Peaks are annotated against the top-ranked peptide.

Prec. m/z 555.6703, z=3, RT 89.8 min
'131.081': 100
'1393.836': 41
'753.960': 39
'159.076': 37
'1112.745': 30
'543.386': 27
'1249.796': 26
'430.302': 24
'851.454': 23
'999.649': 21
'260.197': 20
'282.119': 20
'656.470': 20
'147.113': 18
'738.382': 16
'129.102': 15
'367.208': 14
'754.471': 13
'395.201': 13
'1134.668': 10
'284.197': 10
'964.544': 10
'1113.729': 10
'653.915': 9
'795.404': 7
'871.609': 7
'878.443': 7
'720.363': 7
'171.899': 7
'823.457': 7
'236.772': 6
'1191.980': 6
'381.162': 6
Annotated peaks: {"y1-H2O+": 129.102, "a2+": 131.081, "y1+": 147.113, "b2+": 159.076, "y2+": 260.197, "int(SGH)": 282.119, "int(ILG)": 284.197, "int(LSGH)": 395.201, "y4+": 430.302, "y5+": 543.386, "y12++": 653.915, "y6+": 656.470, "y14++": 753.960, "y9+": 999.649, "y10+": 1112.745, "y11+": 1249.796, "y13+": 1393.836}
ID: SALSGHLE[Methyl]TVILGLLK
Match probability: 0.45
Not ruled out: none in contention
Measured neutral mass: 1663.989 Da

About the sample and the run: The sample is from Homo sapiens. Protein digestion was performed with trypsin.